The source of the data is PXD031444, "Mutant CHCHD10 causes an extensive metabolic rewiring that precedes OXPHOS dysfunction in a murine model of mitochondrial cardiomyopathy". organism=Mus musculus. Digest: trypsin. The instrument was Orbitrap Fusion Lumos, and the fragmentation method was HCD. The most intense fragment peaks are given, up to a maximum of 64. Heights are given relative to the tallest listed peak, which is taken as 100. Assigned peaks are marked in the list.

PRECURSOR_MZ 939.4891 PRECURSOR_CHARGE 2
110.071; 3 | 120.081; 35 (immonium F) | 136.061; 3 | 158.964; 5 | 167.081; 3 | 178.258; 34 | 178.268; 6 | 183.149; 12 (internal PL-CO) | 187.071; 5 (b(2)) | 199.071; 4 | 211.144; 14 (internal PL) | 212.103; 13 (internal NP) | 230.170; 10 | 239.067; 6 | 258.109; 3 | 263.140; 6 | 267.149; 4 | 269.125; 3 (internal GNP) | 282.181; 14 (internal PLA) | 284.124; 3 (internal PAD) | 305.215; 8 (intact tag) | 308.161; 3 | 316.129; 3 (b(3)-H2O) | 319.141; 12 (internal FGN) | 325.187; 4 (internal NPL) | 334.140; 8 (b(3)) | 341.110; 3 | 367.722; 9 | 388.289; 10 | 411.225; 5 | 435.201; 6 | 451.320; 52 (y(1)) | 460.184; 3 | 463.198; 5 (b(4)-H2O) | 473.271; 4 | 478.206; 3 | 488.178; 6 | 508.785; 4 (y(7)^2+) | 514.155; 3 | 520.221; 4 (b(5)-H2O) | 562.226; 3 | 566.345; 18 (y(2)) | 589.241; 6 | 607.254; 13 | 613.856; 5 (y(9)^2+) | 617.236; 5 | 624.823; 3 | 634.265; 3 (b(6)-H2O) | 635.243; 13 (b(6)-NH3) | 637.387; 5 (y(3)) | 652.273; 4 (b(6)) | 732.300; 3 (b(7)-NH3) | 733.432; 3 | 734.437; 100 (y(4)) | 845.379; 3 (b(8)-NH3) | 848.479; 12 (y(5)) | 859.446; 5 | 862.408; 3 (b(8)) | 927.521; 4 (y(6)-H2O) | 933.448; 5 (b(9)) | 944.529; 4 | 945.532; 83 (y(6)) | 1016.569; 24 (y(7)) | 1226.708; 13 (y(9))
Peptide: EGFFGNPLAPNPADK[+304.2071]
ID confidence: 99%
Competing matches: none
Monoisotopic mass: 1876.9644 Da
From protein: Laminin subunit gamma-1 (Lamc1, P02468)
Protein positions: 864-878
Residues the ladder does not order: E1-G2, F4-N6, P7-L8